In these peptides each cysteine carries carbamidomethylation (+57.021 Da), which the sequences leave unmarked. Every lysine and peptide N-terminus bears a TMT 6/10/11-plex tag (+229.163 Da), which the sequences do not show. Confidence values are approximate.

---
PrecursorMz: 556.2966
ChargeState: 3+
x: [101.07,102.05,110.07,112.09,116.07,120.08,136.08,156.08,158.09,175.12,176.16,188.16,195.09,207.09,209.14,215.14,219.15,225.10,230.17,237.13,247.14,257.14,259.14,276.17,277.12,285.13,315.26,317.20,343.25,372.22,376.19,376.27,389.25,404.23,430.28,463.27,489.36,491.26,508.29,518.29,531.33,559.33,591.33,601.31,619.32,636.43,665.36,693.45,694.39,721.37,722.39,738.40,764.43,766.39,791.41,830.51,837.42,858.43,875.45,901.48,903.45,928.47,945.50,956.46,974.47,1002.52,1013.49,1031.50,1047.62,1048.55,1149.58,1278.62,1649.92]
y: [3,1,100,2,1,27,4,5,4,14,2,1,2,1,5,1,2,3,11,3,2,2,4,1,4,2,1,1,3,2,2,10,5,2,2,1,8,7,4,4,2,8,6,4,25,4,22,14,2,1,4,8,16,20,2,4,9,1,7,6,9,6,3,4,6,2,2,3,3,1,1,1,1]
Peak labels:
y1 +R: 175.12
y2 +T: 276.17
y3 +L: 389.25
y4 +E: 518.29
y5 +F: 665.36
y6 +V: 764.43
y7 +H: 901.48
y8 +F: 1048.55
b1 +S: 317.20
b2 +S: 404.23
b3 +S: 491.26
b4 +Q: 619.32
b5 +F: 766.39
b6 +H: 903.45
b7 +V: 1002.52
b8 +F: 1149.58
b9 +E: 1278.62
y1-NH3: 158.09
y2-NH3: 259.14
y3-NH3: 372.22
b4-H2O: 601.31
a3: 463.27
a4: 591.33
a5: 738.40
a6: 875.45
int. HV-CO: 209.14
int. LT: 215.14
int. VF-CO: 219.15
int. HV: 237.13
int. VF: 247.14
int. FH-CO: 257.14
int. FE: 277.12
int. FH: 285.13
int. VFE: 376.19
Imm-Q: 101.07
Imm-E: 102.05
Imm-H: 110.07
Imm-R-NH3: 112.09
Imm-F: 120.08
tag ion: 230.17
Top candidate: SSSQFHVFELTR
Certainty: very high
Mods: only the fixed ones
Elemental formula: C72[13C]4H116N19[15N]O22
Error: +0.1 ppm
Intensity explained: 73%
Backbone bonds with an ion: 11 of 11
Source protein: Bardet-Biedl syndrome 2 protein homolog (NEMVEDRAFT_v1g235159, A7S9V7)
Organism: Nematostella vectensis
Precursor neutral mass: 1665.868 Da
Order taken from the database: none

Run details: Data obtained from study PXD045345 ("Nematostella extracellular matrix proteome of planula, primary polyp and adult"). Sampled organism(s): Nematostella vectensis. Sample conditions: material: decellularized mesoglea (extracellular matrix). Protease for the digest: trypsin. Recorded on Q Exactive.